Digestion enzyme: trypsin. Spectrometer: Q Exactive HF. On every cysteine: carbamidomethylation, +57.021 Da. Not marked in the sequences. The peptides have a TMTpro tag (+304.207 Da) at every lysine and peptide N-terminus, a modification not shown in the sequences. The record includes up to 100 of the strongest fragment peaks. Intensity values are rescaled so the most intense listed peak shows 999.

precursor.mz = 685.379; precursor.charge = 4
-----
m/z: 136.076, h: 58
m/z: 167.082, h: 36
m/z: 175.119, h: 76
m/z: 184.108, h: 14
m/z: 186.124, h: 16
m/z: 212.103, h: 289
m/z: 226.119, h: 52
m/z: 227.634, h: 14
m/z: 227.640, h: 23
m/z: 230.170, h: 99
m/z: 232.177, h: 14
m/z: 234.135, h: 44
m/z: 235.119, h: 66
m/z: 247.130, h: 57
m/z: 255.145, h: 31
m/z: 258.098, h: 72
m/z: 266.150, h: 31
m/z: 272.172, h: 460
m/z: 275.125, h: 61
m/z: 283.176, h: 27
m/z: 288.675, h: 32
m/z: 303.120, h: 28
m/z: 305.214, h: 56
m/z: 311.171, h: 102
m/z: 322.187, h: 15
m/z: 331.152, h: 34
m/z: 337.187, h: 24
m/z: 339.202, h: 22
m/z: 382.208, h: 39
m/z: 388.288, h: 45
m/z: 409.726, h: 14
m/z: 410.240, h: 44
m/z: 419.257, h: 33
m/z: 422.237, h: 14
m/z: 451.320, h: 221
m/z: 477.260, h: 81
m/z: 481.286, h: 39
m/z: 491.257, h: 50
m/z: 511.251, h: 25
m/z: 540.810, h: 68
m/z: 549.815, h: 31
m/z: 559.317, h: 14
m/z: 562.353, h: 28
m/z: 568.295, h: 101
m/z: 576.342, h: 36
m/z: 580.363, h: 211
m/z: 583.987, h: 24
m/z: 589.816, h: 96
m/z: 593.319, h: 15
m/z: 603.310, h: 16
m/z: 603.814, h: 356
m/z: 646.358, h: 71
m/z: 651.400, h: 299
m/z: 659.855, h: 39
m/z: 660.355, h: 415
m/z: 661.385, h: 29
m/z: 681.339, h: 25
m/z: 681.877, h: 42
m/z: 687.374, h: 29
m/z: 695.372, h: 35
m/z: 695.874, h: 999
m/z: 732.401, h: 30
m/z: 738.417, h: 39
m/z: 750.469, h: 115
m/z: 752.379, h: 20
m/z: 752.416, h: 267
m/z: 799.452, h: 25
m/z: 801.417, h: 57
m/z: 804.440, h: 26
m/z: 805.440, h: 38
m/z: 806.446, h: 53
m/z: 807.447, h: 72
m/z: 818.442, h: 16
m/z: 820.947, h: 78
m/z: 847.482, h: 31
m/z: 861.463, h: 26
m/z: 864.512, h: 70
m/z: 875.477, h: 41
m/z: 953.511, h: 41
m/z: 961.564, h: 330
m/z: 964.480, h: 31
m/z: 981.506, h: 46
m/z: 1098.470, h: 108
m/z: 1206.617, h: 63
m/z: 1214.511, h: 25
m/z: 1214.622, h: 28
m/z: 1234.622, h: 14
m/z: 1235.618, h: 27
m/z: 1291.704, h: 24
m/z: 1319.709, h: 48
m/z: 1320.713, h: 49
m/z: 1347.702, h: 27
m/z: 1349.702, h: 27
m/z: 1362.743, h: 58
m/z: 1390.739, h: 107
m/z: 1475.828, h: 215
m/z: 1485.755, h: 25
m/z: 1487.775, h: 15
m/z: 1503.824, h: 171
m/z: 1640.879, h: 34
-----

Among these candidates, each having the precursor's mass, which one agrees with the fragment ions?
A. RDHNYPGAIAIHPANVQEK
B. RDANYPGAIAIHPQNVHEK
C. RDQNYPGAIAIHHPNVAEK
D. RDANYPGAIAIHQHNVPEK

C
Ion types: b and y; matched: 4 for A, 4 for B, 26 for C and 4 for D.

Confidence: 0.99
Annotation: b10^2 (695.874) | b9^2 (660.355) | b8^2 (603.814) | y6 (961.564) | y3 (651.400) | int(PN) (212.103) | b11^2 (752.416) | y1 (451.320) | a11 (1475.828) | y2 (580.363) | b11 (1503.824) | y4 (750.469) | b10 (1390.739) | int(PNV) (311.171) | b7^2 (568.295) | b12^2 (820.947) | y5 (864.512) | y7-H2O^2 (540.810) | int(HP) (235.119) | b8 (1206.617) | int(HH) (275.125) | a10 (1362.743) | imm Y (136.076) | b4-NH3 (801.417) | int(HH-CO) (247.130) | tag ion (305.214) | int(PGA) (226.119) | b5^2 (491.257) | b9 M+1 (1320.713) | b9 (1319.709) | b5 (981.506) | int(PGAIA) (410.240) | a5 (953.511) | y6^2 (481.286) | int(PNVA) (382.208) | b2 (576.342) | b12 (1640.879) | b2^2 (288.675) | y7^2 (549.815) | b5-NH3 (964.480) | y5-NH3 (847.482) | b3-NH3 (687.374) | y2-H2O (562.353) | int(PNVAE) (511.251) | a9 (1291.704) | int(PGAI) (339.202) | b4 (818.442) | b13^3 (593.319) | int(AIH) (322.187) | b4^2 (409.726) | int(PN-CO) (184.108) | b2-NH3 (559.317)